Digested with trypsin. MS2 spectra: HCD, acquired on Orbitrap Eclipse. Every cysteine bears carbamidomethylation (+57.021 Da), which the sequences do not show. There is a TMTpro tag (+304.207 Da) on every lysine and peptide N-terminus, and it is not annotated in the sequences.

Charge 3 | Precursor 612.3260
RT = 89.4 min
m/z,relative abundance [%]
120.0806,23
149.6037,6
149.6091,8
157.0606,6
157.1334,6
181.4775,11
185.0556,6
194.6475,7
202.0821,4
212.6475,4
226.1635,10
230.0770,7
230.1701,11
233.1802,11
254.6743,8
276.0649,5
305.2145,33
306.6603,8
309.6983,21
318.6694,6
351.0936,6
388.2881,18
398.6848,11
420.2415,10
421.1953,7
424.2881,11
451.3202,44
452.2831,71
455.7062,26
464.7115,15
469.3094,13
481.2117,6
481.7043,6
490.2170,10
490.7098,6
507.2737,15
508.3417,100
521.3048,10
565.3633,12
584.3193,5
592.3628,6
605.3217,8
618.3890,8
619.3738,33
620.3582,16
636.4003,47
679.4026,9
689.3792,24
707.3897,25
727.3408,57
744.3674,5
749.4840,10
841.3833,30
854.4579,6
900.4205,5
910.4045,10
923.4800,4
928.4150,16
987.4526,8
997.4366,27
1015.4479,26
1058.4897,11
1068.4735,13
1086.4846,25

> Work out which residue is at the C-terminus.
It is lysine (K).

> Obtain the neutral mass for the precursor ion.
Result 1833.956 Da; calc: (m/z − 1.00728) × 3.

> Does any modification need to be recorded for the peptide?
No, nothing to report.

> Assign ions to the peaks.
508.34 y2; 452.28 b1; 727.34 b3; 636.40 y3; 451.32 y1; 305.21 whole tag; 619.37 y3-NH3; 841.38 b4; 997.44 b6-H2O; 1015.45 b6; 1086.48 b7; 120.08 imm(F); 928.42 b5; 1068.47 b7-H2O; 424.29 a1; 1058.49 a7; 910.40 b5-H2O; 749.48 y4; 226.16 y1²⁺; 254.67 y2²⁺; 987.45 a6; 618.39 y3-H2O; 230.08 int DN; 584.32 a2; 900.42 a5; 276.06 int CD; 202.08 int NS

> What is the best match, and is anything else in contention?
{"FCDNSSAIQGK": "99%"}

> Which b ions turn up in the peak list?
b1, b3, b4, b5, b6 and b7.

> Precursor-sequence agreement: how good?
A theoretical m/z of 612.3253 puts the error at +1.2 ppm.

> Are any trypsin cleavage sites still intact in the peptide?
Zero.